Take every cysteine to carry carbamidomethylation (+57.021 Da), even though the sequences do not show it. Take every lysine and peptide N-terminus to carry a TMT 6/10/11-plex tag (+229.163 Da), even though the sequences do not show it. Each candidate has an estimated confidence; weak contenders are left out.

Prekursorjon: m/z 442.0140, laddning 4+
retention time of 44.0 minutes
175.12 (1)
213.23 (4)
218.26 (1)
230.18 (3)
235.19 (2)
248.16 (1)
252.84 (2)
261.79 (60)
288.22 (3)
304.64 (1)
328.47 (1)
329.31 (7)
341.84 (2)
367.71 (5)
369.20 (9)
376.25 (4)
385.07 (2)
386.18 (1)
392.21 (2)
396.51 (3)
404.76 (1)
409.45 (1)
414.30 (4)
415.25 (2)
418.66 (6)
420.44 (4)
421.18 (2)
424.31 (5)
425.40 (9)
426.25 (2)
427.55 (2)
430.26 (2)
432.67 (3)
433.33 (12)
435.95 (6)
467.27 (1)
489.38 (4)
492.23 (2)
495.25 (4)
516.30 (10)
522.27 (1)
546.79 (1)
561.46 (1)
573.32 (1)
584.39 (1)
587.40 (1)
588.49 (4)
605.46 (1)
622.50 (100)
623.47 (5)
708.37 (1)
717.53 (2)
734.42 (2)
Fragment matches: [(261.79, "y4^2+"), (288.22, "y2"), (367.71, "y6^2+"), (425.40, "y3"), (426.25, "y3 isotope"), (516.30, "b5^2+"), (622.50, "b7^2+")]
Assignment: TETLKPDPHLR (99%)
PTMs: only the fixed ones
Theoretical neutral mass: 1764.0300 Da
Matched intensity: 60%
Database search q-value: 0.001
Observed mass: 1764.027 Da

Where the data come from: The biological material was derived from Homo sapiens. Recorded for this sample: fraction: 5. Proteolytic enzyme: trypsin. Measured on Orbitrap Fusion Lumos (CID). Fragments were measured at unit resolution, so match them within 0.5 m/z.